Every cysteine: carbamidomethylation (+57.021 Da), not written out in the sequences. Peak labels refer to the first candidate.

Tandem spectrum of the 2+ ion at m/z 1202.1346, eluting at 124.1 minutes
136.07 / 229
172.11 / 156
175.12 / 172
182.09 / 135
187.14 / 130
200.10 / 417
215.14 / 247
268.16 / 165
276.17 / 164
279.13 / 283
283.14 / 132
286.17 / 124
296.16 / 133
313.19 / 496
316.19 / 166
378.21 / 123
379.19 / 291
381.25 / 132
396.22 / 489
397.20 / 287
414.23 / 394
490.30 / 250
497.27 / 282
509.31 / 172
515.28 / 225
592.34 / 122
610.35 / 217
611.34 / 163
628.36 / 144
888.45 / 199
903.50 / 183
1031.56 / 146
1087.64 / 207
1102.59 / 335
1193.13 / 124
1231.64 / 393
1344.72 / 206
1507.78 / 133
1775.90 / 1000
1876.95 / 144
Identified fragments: y(1) +R = 175.12, y(2) +T = 276.17, y(4) +TI = 490.30, y(7) +NWL = 903.50, y(8) +Q = 1031.56, y(9) +A = 1102.59, y(10) +E = 1231.64, y(11) +I = 1344.72, y(12) +Y = 1507.78, y(15) +PGN = 1775.90, y(15)^2 = 888.45, y(16) +T = 1876.95, b(2) +QA = 200.10, b(3) +I = 313.19, b(4) +T = 414.23, b(6) +LT = 628.36, b(2)-H2O = 182.09, b(3)-NH3 = 296.16, b(4)-H2O = 396.22, b(4)-NH3 = 397.20, b(5)-H2O = 509.31, b(6)-H2O = 610.35, b(6)-NH3 = 611.34, a(2) = 172.11, parent-H2O^2 = 1193.13, IT-CO internal = 187.14, IT internal = 215.14, AIT-H2O internal = 268.16, AIT internal = 286.17, TLT internal = 316.19, imm. Y = 136.07
Candidate: QAITLTPGNYIEAQNWLTITR, probability 99%
Theoretical neutral mass: 2402.2594 Da
Precursor error: -2.0 ppm
Cleavages seen: 14 of 20

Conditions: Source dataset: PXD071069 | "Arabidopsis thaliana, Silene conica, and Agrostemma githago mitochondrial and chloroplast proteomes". Recorded for this sample: organism: Arabidopsis thaliana; strain: Col-0; material: purified chloroplasts from rosette leaves; time: about 9 weeks after sowing; medium: potting mix, short day (10 h light); extract: PreOmics iST lysis, S-trap tryptic digest. The digestion used trypsin. Fragmentation was carried out by HCD, with Q Exactive HF as the instrument.